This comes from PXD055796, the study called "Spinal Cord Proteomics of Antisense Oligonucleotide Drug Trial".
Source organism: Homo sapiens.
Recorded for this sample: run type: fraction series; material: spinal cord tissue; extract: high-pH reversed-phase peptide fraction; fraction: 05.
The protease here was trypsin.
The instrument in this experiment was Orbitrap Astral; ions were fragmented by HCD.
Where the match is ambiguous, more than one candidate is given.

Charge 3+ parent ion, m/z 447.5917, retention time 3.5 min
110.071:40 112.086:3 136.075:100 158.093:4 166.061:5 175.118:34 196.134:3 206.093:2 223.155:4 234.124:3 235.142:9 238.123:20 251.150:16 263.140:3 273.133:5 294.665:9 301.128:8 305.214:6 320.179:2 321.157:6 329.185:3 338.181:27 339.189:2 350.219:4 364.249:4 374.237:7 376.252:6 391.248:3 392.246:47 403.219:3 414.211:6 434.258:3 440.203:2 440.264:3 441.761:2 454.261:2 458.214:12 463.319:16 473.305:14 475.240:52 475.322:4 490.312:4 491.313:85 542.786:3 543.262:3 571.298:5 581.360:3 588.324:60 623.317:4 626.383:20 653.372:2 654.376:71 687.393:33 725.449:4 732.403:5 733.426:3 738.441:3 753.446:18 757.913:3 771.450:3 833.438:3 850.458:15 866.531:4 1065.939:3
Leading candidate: [TMTpro]-SVYVLHYR
Match confidence: confident
Calculated monoisotopic mass: 1339.7573 Da
Intensity explained: 89%
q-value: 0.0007
Neutral mass: 1339.753 Da
Order taken from the database: none
Identified fragments:
| m/z | ion |
|---|---|
| 136.075 | imm Y |
| 491.313 | b(2) |
| 654.376 | b(3) |
| 588.324 | y(4) |
| 475.240 | y(3) |
| 392.246 | b(1) |
| 110.071 | imm H |
| 175.118 | y(1) |
| 687.393 | y(5) |
| 338.181 | y(2) |
| 626.383 | a(3) |
| 238.123 | y(3)++ |
| 753.446 | b(4) |
| 463.319 | a(2) |
| 251.150 | int LH |
| 850.458 | y(6) |
| 473.305 | b(2)-H2O |
| 458.214 | y(3)-NH3 |
| 294.665 | y(4)++ |
| 235.142 | int VY-CO |
| 301.128 | int HY |
| 321.157 | y(2)-NH3 |
| 414.211 | int LHY |
| 305.214 | intact tag |
| 273.133 | int HY-CO |
| 571.298 | y(4)-NH3 |
| 350.219 | int VLH |
| 158.093 | y(1)-NH3 |
| 725.449 | a(4) |
| 223.155 | int LH-CO |
| 364.249 | a(1) |
| 866.531 | b(5) |
| 112.086 | imm R-NH3 |
| 263.140 | int VY |